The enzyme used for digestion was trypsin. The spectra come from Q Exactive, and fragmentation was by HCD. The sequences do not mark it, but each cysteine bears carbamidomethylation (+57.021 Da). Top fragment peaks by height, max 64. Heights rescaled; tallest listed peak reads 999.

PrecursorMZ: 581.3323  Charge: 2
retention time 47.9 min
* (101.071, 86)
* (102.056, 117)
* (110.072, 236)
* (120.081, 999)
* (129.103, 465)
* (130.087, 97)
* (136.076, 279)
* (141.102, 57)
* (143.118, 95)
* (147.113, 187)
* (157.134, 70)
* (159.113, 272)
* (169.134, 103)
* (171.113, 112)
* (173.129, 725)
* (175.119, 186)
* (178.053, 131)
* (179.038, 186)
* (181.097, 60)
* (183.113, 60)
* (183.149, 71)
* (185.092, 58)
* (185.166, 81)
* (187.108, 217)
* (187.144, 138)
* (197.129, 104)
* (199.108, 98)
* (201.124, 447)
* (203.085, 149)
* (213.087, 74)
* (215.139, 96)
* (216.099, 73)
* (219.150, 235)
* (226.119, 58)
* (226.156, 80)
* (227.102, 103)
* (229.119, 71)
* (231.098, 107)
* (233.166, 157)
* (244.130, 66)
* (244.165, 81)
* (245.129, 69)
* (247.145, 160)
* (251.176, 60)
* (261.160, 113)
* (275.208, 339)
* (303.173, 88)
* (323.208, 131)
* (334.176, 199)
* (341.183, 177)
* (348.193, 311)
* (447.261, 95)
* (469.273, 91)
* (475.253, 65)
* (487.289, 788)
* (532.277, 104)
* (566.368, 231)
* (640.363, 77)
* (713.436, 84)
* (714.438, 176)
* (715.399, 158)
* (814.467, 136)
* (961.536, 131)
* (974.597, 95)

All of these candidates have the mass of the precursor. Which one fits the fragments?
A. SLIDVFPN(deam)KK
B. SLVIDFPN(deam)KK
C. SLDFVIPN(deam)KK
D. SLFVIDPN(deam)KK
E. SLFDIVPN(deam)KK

Final answer: D, SLFVIDPN(deam)KK.

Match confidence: confident
Assignments:
y(1)	147.113
y(2)	275.208
y(4)	487.289
y(6)	715.399
y(7)	814.467
y(8)	961.536
b(2)	201.124
b(3)	348.193
b(4)	447.261
y(1)-18	129.103
y(1)-17	130.087
b(2)-18	183.113
a(2)	173.129
int(DP-28)	185.092
int(DP)	213.087
int(FV-28)	219.150
int(ID)	229.119
int(LF-28)	233.166
int(N(deam)K)	244.130
int(FV)	247.145
int(LF)	261.160
int(PN(deam)K)	341.183
int(FVID)	475.253
imm(F)	120.081